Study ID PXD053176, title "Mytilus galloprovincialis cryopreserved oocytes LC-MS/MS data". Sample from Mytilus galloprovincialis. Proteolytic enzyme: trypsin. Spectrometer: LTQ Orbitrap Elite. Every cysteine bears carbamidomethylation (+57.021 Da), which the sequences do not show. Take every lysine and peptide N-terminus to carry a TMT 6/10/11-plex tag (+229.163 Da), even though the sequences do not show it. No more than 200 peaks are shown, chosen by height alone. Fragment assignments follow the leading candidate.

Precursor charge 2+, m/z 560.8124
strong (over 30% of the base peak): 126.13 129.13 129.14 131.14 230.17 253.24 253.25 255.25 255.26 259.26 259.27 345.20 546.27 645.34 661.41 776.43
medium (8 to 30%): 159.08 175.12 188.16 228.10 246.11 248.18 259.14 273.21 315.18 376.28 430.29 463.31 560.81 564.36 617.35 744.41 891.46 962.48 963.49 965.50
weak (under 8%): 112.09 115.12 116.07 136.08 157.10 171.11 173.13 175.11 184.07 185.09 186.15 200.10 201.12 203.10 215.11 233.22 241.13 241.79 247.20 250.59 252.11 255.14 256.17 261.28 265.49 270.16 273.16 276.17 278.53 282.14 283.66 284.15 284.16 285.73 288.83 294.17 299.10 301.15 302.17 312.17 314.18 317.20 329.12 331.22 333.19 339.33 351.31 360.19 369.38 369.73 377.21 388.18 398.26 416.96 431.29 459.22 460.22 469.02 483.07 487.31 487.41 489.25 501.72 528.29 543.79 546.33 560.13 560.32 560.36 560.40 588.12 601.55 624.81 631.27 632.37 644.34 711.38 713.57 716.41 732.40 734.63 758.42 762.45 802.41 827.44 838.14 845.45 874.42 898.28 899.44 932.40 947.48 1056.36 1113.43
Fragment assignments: y1 +R at 175.12; y2 +T at 276.17; y3 +T at 377.21; y6 +GVV at 632.37; y8 +GS at 776.43; b1 +N(+0.98) at 345.20; b3 +GS at 489.25; b4 +G at 546.27; b5 +V at 645.34; b6 +V at 744.41; b7 +T at 845.45; y2-NH3 at 259.14; y3-NH3 at 360.19; y8-H2O at 758.42; b7-H2O at 827.44; a1 at 317.20; a5 at 617.35; a6 at 716.41; parent^2+ at 560.81; internal GVV at 256.17; internal VTT-H2O at 284.16; internal GSGV at 301.15; internal VTT at 302.17; immonium R-NH3 at 112.09; tag ion at 230.17; reporter ion at 126.13; reporter ion at 129.13; reporter ion at 129.14; reporter ion at 131.14
Assignment: N(+0.98)GSGVVTTR (firm)
PTMs: deamidation on N1
Chemical formula: C43[13C]4H82N13[15N]O17
Calculated monoisotopic mass: 1119.6087 Da
Intensity explained: 39%
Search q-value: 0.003
Measured neutral mass: 1119.610 Da
Order not shown by the fragments: G2-S3